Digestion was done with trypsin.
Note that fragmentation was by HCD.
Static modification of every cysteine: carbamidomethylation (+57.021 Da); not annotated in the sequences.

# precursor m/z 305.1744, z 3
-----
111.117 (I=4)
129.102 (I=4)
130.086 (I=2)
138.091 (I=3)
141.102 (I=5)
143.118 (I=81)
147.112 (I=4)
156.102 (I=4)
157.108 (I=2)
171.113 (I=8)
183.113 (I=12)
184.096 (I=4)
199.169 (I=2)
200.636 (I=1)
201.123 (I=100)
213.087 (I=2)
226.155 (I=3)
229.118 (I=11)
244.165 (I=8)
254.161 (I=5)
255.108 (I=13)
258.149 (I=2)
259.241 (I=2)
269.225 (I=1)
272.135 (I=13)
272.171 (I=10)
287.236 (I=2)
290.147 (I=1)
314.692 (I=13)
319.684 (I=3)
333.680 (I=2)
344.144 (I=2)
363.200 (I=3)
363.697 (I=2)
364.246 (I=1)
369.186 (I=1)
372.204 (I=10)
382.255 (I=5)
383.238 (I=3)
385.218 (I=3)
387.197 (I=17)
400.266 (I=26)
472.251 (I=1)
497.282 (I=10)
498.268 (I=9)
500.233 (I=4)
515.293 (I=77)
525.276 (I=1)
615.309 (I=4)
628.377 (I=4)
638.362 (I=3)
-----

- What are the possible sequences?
  GLDLDRPK
Conf.: very high

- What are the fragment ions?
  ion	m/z
y1-H2O	129.102
y1-NH3	130.086
a2	143.118
y1	147.112
b2	171.113
y3++	200.636
LD-CO internal	201.123
y2-H2O	226.155
LD internal	229.118
y2	244.165
RP internal	254.161
y4++	258.149
DR internal	272.135
y5++	314.692
DLD internal	344.144
y6-H2O++	363.200
DRP internal	369.186
y6++	372.204
y3-H2O	382.255
y3-NH3	383.238
LDR internal	385.218
y3	400.266
y4-H2O	497.282
y4-NH3	498.268
y4	515.293
y5	628.377

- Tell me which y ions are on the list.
  y1, y2, y3, y4, y5 and y6.

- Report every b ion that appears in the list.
  b2.

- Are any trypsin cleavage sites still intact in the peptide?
  No.